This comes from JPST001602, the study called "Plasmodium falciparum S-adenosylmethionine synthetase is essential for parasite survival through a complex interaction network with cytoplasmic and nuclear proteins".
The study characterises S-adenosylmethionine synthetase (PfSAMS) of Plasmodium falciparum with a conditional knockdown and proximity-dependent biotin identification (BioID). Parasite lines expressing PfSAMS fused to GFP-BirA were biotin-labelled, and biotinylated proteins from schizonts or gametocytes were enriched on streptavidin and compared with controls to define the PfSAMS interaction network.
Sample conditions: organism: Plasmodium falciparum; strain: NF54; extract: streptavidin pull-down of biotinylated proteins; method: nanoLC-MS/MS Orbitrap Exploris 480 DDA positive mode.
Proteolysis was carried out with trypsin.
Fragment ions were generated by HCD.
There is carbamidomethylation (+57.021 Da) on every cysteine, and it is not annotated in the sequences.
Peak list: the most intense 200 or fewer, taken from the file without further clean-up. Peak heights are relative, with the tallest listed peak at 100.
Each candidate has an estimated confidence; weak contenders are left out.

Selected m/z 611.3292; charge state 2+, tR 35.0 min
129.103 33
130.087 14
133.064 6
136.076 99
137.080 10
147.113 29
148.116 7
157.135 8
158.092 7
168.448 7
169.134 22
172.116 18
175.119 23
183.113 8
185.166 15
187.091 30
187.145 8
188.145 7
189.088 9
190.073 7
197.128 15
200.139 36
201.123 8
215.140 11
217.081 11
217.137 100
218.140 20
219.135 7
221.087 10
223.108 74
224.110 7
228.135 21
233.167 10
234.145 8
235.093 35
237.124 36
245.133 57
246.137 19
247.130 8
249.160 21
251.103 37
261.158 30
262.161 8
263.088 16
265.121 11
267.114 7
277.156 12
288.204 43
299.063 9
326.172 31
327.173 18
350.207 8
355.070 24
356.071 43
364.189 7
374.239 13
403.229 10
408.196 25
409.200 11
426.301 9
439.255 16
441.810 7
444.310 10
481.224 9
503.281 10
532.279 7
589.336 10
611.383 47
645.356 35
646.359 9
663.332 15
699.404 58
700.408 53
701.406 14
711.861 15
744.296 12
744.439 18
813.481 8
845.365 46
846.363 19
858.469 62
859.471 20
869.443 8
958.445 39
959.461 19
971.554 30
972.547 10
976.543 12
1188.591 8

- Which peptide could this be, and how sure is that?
  SYINVIEDLR
Match confidence: confident
Lower-ranked matches: none close

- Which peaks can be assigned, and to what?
  136.08 Imm-Y
137.08 Imm-Y isotope
158.09 y1-17
175.12 y1
223.11 a2
224.11 a2 isotope
251.10 b2
288.20 y2
364.19 b3
403.23 y3
532.28 y4
645.36 y5
646.36 y5 isotope
744.44 y6
858.47 y7
859.47 y7 isotope
971.55 y8

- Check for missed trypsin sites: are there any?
  No missed sites.

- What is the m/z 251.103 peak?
  m/z 251.103 corresponds to b2, i.e. the first 2 residues (SY), charge 1+.

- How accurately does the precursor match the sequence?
  From the calculated m/z, 611.3273, an error of +3.1 ppm follows.

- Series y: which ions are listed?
  y1, y2, y3, y4, y5, y6, y7 and y8.